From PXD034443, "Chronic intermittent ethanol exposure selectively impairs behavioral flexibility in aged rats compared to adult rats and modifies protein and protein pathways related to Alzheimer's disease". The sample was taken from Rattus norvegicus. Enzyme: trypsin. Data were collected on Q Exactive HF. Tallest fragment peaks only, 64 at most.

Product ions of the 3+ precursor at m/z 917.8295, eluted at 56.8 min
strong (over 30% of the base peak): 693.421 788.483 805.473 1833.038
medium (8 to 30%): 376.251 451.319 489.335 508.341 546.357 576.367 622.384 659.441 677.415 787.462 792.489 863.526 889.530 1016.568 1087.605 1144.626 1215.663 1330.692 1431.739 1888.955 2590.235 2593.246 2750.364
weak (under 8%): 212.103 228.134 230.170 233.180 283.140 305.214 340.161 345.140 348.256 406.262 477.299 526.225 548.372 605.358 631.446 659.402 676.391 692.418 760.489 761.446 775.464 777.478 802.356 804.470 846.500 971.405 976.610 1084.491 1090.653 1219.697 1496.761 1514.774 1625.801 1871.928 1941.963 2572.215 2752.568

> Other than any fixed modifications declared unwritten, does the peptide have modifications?
Yes, it bears a TMTpro tag on the N-terminus and a TMTpro tag on K22.

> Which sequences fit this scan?
* [TMTpro]-TAVTQPNAGADTTENLAVANGK[TMTpro] [0.99]

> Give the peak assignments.
805.47 [b5], 693.42 [y4], 792.49 [y5], 622.38 [y3], 863.53 [y6], 1087.61 [b8], 576.37 [b3], 1888.96 [b16], 508.34 [y2], 677.42 [b4], 1016.57 [b7], 1215.66 [b10], 787.46 [b5-H2O], 1144.63 [b9], 1330.69 [b11], 1431.74 [b12], 451.32 [y1], 477.30 [b2], 777.48 [a5], 526.23 [internal-PNAGAD], 212.10 [internal-PN], 305.21 [intact tag], 1514.77 [b13-H2O], 1090.65 [y8], 976.61 [y7], 676.39 [y4-NH3], 406.26 [b1], 659.40 [b4-H2O], 846.50 [y6-NH3], 1871.93 [b16-NH3], 283.14 [internal-PNA], 775.46 [y5-NH3], 345.14 [internal-TEN], 340.16 [internal-QPN], 605.36 [y3-NH3], 1219.70 [y9], 548.37 [a3], 228.13 [internal-NL]